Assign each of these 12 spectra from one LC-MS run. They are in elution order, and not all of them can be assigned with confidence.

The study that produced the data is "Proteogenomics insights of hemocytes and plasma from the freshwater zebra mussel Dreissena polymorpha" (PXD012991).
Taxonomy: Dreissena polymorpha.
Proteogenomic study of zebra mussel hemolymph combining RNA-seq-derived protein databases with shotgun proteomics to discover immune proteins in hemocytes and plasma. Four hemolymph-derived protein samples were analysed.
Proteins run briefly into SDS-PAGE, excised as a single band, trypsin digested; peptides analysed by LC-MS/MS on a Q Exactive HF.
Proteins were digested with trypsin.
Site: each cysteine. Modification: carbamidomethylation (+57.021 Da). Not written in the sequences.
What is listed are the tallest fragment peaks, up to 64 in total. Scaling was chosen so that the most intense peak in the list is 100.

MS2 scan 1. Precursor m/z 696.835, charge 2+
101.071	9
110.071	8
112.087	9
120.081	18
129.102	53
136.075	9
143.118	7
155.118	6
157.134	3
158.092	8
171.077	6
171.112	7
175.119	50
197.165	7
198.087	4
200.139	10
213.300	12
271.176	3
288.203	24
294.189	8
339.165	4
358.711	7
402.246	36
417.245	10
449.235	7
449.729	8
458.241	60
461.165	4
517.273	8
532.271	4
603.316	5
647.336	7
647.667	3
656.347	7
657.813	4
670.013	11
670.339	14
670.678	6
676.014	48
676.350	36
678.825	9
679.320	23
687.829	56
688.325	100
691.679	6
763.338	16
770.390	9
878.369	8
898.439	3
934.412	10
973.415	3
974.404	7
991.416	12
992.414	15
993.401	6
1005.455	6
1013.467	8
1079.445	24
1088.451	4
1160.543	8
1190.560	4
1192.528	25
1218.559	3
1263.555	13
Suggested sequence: KALSNDCADEIR picked at isotope +1, almost certain
Explained peaks: 112.087: immonium R-NH3, 158.092: y1-NH3, 175.119: y1, 200.139: b2, 271.176: y2-NH3, 288.203: y2, 417.245: y3, 532.271: y4, 603.316: y5, 687.829: prec-NH3(2+), 688.325: prec-NH3(2+) M+1, 763.338: y6, 878.369: y7, 974.404: y8-H2O, 992.414: y8, 1079.445: y9, 1192.528: y10, 1263.555: y11

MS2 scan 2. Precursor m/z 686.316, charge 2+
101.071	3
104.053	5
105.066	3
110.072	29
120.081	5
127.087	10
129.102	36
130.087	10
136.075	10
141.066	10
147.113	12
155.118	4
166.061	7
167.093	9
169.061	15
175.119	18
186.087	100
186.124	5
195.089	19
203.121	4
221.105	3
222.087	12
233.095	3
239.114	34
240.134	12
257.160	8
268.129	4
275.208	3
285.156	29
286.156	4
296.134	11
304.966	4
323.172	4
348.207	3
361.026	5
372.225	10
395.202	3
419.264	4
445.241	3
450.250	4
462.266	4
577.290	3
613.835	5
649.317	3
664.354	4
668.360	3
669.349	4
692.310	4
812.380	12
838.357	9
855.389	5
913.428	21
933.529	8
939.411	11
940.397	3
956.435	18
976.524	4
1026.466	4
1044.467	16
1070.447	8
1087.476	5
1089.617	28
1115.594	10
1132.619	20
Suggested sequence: ANVMTYDDGSK[+43.0058]K, about even
Explained peaks: 104.053: immonium M, 129.102: y1-H2O, 130.087: y1-NH3, 136.075: immonium Y, 147.113: y1, 169.061: b2-NH3, 186.087: b2, 257.160: a3, 268.129: b3-NH3, 285.156: b3, 445.241: y4-NH3, 462.266: y4, 577.290: y5, 838.357: y7-NH3, 855.389: y7, 939.411: y8-NH3, 956.435: y8, 1070.447: y9-NH3, 1087.476: y9

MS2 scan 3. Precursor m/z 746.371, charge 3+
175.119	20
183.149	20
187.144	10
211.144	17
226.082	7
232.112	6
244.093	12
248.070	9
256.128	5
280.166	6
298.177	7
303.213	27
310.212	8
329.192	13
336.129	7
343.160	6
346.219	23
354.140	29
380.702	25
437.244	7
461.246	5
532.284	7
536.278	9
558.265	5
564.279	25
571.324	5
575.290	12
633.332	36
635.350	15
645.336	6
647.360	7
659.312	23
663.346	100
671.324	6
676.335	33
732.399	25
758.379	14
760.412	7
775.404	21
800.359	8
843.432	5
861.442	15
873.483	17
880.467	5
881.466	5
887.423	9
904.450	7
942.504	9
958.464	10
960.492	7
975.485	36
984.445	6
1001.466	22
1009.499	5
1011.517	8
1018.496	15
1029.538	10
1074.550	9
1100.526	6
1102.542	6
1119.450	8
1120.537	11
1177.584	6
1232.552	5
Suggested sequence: TDHPLVPISCVNEVTNDK[+43.0058]R, highly likely
Explained peaks: 175.119: y1, 183.149: int(PL-CO), 211.144: int(PL), 226.082: int(NE-H2O), 244.093: int(NE), 248.070: int(SC), 280.166: int(PIS-H2O), 298.177: int(PIS), 310.212: int(PLV), 329.192: y2-NH3, 336.129: b3-H2O, 343.160: int(VNE), 346.219: y2, 354.140: b3, 380.702: b7(2+), 437.244: b8(2+), 461.246: y3, 536.278: a5, 558.265: y4-NH3, 564.279: b5, 575.290: y4, 635.350: a6, 645.336: b6-H2O, 659.312: y5-NH3, 663.346: b6, 676.335: y5, 758.379: y6-NH3, 775.404: y6, 873.483: b8, 887.423: y7-NH3, 904.450: y7, 1001.466: y8-NH3, 1018.496: y8, 1100.526: y9-NH3, 1102.542: b10-H2O, 1120.537: b10

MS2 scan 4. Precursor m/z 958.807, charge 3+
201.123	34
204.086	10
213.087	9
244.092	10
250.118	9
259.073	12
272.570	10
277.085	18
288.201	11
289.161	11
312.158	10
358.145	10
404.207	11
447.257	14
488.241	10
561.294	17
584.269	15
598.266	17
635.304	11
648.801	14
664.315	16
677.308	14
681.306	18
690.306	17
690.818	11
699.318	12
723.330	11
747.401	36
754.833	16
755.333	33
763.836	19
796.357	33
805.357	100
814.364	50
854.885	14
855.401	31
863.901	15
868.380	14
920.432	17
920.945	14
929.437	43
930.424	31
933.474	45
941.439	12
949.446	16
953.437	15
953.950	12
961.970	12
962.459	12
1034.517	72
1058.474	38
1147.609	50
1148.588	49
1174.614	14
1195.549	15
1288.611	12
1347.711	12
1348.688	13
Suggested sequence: EVNVDRTDEHTTETVITWSVNSNVK picked at isotope +1, almost certain
Explained peaks: 201.123: a2, 447.257: y4, 561.294: y5, 598.266: b10(2+), 648.801: b11(2+), 690.306: b12-H2O(2+), 690.818: b12-NH3(2+), 699.318: b12(2+), 747.401: y7, 754.833: b13-H2O(2+), 755.333: b13-NH3(2+), 763.836: b13(2+), 805.357: b14-H2O(2+), 814.364: b14(2+), 854.885: b15-H2O(2+), 855.401: b15-NH3(2+), 863.901: b15(2+), 920.432: b16(2+), 929.437: b8, 933.474: y8, 961.970: b17-H2O(2+), 962.459: b17-NH3(2+), 1034.517: y9, 1058.474: b9, 1147.609: y10, 1195.549: b10, 1347.711: y12

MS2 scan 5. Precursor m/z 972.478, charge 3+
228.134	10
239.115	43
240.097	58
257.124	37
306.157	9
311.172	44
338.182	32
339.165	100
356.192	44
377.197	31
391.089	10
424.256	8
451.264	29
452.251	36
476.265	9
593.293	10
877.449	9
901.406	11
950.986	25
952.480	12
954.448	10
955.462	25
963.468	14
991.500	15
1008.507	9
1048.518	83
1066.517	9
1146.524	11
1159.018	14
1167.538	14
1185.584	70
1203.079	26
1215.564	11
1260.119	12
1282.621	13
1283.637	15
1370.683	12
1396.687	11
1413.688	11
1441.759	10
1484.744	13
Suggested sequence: unidentified

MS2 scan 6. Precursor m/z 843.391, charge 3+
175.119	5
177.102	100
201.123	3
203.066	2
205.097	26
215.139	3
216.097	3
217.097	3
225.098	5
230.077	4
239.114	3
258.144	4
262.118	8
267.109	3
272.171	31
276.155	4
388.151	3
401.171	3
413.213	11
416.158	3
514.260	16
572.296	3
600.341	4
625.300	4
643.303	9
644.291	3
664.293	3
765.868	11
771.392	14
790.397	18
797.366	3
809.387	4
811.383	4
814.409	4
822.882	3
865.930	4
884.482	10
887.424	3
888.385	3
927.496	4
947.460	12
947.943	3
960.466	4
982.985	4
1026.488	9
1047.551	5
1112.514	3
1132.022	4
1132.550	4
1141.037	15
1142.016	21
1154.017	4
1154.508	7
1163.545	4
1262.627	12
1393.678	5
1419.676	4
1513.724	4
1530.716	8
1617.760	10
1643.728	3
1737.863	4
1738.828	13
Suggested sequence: unknown

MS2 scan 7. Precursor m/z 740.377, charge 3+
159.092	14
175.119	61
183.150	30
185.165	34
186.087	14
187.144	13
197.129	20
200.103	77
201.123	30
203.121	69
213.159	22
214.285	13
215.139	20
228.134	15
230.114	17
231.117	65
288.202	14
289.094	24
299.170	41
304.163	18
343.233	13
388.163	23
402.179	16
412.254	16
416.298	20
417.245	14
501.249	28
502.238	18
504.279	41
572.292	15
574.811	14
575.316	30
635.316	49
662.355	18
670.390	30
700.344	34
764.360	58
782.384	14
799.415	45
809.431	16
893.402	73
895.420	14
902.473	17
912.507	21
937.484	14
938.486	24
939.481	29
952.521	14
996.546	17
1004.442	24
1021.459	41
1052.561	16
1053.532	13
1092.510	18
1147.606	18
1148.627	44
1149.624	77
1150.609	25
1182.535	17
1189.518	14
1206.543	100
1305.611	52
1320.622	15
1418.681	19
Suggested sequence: AQVLCQVIVGGAQEEMSLER picked at isotope +2, almost certain
Explained peaks: 175.119: y1, 185.165: int(VL-CO), 186.087: int(GGA), 200.103: b2, 201.123: int(SL), 213.159: int(VL), 228.134: int(QV), 289.094: int(CQ), 299.170: b3, 304.163: y2, 388.163: int(CQV), 402.179: int(LCQ), 412.254: b4, 417.245: y3, 501.249: int(QVLC), 502.238: y8-H2O(2+), 504.279: y4, 572.292: b5, 635.316: y5, 700.344: b6, 764.360: y6, 782.384: b7-NH3, 799.415: b7, 893.402: y7, 912.507: b8, 1004.442: y8-NH3, 1021.459: y8, 1092.510: y9, 1189.518: y11-NH3, 1206.543: y11, 1305.611: y12, 1418.681: y13

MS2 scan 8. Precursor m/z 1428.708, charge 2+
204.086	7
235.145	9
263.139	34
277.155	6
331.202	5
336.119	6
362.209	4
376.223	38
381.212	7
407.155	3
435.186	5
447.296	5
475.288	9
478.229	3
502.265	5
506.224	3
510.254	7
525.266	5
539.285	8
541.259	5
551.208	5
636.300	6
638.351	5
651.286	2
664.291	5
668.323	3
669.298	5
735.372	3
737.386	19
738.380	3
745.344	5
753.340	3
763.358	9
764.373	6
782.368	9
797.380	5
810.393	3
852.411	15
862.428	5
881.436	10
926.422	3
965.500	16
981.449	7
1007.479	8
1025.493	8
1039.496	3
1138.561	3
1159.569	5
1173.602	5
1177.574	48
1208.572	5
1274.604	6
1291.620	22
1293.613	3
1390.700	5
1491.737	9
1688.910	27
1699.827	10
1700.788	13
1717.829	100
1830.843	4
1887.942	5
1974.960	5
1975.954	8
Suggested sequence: VYIVYGDASGIPETVNPDLDNLESFK picked at isotope +1, almost certain
Explained peaks: 235.145: a2, 263.139: b2, 277.155: y2-NH3, 336.119: int(YGD), 376.223: b3, 381.212: y3, 407.155: int(YGDA), 435.186: int(VYGD), 447.296: a4, 475.288: b4, 510.254: y4, 539.285: int(YIVY), 541.259: int(PETVN), 638.351: b5, 668.323: int(PDLDNL), 737.386: y6, 810.393: b7, 852.411: y7, 881.436: b8, 965.500: y8, 1007.479: b10-H2O, 1025.493: b10, 1138.561: b11, 1159.569: y10-H2O, 1177.574: y10, 1274.604: y11-NH3, 1291.620: y11, 1390.700: y12, 1491.737: y13, 1699.827: y15-H2O, 1700.788: y15-NH3, 1717.829: y15, 1887.942: y17, 1974.960: y18, 1975.954: y18 M+1

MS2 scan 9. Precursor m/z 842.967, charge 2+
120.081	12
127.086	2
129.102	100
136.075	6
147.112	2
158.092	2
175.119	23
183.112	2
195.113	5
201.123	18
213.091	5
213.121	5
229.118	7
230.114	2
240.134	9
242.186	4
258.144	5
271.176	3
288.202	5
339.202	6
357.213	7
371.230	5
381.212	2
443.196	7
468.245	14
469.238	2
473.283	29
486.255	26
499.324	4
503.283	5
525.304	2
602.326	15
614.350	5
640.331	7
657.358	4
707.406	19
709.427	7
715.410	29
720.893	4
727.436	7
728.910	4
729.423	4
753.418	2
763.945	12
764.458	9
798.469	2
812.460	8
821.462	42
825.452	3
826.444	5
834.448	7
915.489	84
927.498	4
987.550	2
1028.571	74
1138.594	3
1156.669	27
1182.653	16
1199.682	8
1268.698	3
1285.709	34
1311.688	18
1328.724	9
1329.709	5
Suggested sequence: DLKEK[+43.0058]LAELEGQLR, highly likely
Explained peaks: 158.092: y1-NH3, 175.119: y1, 201.123: a2, 229.118: b2, 240.134: int(KE-H2O), 242.186: int(LK), 258.144: int(KE), 271.176: y2-NH3, 288.202: y2, 339.202: b3-H2O, 357.213: b3, 371.230: int(LKE), 468.245: b4-H2O, 473.283: y4, 486.255: b4, 602.326: y5, 640.331: b5-NH3, 657.358: b5, 715.410: y6, 728.910: y12(2+), 753.418: b6-NH3, 826.444: y7-H2O, 834.448: prec-NH3(2+), 915.489: y8, 1028.571: y9, 1182.653: y10-NH3, 1199.682: y10, 1311.688: y11-NH3, 1328.724: y11

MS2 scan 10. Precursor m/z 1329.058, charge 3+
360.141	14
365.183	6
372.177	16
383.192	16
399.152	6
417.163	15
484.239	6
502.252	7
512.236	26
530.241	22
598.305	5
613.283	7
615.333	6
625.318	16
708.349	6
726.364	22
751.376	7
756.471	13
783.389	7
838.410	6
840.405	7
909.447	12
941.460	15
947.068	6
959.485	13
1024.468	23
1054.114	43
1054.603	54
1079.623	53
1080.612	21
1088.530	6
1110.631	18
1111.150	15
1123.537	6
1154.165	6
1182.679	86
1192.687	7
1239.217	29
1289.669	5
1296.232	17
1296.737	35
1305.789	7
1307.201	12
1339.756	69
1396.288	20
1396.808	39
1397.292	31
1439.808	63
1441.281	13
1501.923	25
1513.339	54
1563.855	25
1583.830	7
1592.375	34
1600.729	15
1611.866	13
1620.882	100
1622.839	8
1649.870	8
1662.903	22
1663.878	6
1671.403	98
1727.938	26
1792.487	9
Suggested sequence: LGTEELTGGTFSLSNIGSIGGTYARPVILPPEVAIGALGR picked at isotope +1, almost certain
Explained peaks: 360.141: int(TEE), 372.177: int(EEL), 383.192: b4-H2O, 417.163: int(GTEE), 502.252: a5, 512.236: b5-H2O, 530.241: b5, 625.318: b6-H2O, 726.364: b7-H2O, 756.471: y8, 783.389: b8-H2O, 840.405: b9-H2O, 941.460: b10-H2O, 959.485: b10, 1054.114: y21(2+), 1079.623: y11, 1088.530: b11-H2O, 1110.631: y22(2+), 1154.165: y23(2+), 1182.679: y24(2+), 1192.687: y12, 1239.217: y25(2+), 1296.232: y26(2+), 1296.737: y26(2+) M+1, 1305.789: y13, 1339.756: y27(2+), 1396.288: y28(2+), 1439.808: y29(2+), 1501.923: y15, 1513.339: y30(2+), 1563.855: y31(2+), 1592.375: y32(2+), 1611.866: y33-H2O(2+), 1620.882: y33(2+), 1662.903: y34-NH3(2+), 1671.403: y34(2+), 1727.938: y35(2+), 1792.487: y36(2+)

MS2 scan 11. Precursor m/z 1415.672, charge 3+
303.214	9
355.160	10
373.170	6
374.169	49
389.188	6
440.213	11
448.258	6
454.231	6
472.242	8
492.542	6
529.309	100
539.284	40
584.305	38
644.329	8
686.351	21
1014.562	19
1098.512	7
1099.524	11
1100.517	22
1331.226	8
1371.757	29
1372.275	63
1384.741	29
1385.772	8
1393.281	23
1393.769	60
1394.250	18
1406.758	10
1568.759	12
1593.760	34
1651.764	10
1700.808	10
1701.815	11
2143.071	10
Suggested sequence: SVGEVELEVDPCLMAEAAAEGGYLALFEYDELKDPEKR picked at isotope +2, highly likely
Explained peaks: 303.214: y2, 355.160: b4-H2O, 373.170: b4, 454.231: b5-H2O, 472.242: b5, 529.309: y4, 1014.562: y8, 1568.759: y12, 1593.760: y28(2+), 1700.808: y30(2+), 2143.071: y18

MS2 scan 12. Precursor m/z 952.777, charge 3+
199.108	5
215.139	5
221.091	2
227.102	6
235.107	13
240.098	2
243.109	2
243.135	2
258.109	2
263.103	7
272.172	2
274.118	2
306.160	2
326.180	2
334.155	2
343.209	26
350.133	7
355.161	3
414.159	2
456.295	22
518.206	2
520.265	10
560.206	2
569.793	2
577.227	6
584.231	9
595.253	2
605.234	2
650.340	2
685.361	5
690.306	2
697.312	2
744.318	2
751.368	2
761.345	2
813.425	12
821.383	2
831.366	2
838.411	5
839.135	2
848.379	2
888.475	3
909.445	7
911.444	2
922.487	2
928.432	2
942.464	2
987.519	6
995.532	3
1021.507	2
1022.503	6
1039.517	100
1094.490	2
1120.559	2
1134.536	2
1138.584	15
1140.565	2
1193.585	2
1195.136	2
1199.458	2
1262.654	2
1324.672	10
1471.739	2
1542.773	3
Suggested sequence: DFSWSPSDNYLAFWVPEQNDIPAR picked at isotope +2, almost certain
Explained peaks: 199.108: int(PE-CO), 227.102: int(PE), 235.107: a2, 240.098: int(EQ-H2O), 243.109: int(QN), 258.109: int(EQ), 263.103: b2, 274.118: int(SW), 306.160: int(FW-CO), 326.180: y3-NH3, 334.155: int(FW), 343.209: y3, 350.133: b3, 355.161: int(PEQ), 414.159: int(PSDN), 456.295: y4, 518.206: b4-H2O, 520.265: y9(2+), 569.793: y10(2+), 577.227: int(PSDNY), 584.231: int(PEQND), 605.234: b5-H2O, 685.361: y6, 690.306: int(PSDNYL), 697.312: int(PEQNDI), 813.425: y7, 942.464: y8, 1021.507: y9-H2O, 1022.503: y9-NH3, 1039.517: y9, 1120.559: y10-H2O, 1138.584: y10, 1199.458: b10, 1324.672: y11, 1471.739: y12, 1542.773: y13